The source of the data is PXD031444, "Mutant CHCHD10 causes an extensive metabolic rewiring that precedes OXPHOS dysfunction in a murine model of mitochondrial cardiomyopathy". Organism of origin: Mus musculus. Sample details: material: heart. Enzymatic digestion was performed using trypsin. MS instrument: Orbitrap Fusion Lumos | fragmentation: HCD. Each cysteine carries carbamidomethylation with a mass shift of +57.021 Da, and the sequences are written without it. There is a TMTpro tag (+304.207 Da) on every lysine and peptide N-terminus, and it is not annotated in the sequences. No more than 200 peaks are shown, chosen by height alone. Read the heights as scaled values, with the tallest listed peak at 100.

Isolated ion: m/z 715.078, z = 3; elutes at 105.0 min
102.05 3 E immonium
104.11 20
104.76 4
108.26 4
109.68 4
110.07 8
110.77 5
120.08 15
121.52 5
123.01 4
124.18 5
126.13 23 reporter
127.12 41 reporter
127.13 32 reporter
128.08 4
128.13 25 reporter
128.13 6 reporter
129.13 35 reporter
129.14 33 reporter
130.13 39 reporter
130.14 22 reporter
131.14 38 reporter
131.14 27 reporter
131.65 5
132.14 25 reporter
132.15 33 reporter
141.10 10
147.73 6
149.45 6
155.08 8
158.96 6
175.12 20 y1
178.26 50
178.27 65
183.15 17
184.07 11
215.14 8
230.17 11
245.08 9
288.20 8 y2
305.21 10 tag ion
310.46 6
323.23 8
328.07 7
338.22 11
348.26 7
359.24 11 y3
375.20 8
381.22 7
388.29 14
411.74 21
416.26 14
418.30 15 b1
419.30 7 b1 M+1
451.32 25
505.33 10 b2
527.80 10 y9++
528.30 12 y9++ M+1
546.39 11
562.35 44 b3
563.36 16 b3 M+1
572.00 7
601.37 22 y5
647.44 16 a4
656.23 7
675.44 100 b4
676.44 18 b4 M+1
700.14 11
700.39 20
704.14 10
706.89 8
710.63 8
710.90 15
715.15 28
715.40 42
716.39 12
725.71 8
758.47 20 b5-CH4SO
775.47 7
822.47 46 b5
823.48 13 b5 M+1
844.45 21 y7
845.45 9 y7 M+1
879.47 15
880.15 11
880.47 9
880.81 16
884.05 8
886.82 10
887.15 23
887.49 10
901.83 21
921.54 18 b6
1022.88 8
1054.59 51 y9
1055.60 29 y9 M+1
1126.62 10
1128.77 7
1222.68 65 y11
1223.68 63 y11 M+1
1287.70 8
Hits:
1. LSGIM[+15.9949]VPAPIQDLEALR	0.99
Mods: oxidation on M5
Molecular formula: C89[13C]7H164N22[15N]2O28S
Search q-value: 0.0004
Protein match: Ataxin-10 (Atxn10, P28658)
Location: 11-27
Species: Mus musculus
Order not fixed by the main ion series: P7-A8, P9-I10, Q11-D12, L13-E14